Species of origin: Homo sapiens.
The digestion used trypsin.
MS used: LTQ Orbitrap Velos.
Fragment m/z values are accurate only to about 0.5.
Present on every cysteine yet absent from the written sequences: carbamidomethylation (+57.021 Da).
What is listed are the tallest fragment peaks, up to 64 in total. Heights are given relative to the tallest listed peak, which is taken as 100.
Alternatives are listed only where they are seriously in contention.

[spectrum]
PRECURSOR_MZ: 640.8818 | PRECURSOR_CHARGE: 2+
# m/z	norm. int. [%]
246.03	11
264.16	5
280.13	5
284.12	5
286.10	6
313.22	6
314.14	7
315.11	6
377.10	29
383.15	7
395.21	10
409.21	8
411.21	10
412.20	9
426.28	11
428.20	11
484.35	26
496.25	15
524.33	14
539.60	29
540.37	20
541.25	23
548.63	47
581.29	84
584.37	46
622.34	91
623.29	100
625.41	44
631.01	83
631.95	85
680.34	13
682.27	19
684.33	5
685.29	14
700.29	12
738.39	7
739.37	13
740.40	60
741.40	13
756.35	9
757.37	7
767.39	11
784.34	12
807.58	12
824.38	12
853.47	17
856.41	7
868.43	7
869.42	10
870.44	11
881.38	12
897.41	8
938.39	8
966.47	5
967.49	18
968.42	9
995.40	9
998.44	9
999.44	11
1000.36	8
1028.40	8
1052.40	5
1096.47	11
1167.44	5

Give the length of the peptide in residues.
It has 11 residues.

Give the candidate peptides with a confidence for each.
LAENIDAQLK[Label:2H(4)]R[Label:13C(6)] (very strong)

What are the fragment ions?
631.95 [parent-H2O(2+)]; 740.40 [y6]; 548.63 [y9(2+)]; 584.37 [y10(2+)]; 625.41 [y5]; 484.35 [y8(2+)]; 541.25 [b5]; 967.49 [y8]; 853.47 [y7]; 741.40 [y6 13C]; 428.20 [b4]; 426.28 [y3]; 1096.47 [y9]; 411.21 [b4-NH3]; 409.21 [y3-NH3]; 314.14 [b3]; 313.22 [y2]; 286.10 [a3]

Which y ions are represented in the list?
y2, y3, y5, y6, y7, y8, y9 and y10.

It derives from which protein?
Nuclear pore glycoprotein p62 (NUP62, P37198), residues 436 to 446.

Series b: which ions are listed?
b3, b4 and b5.

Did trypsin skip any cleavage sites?
Missed cleavages: none.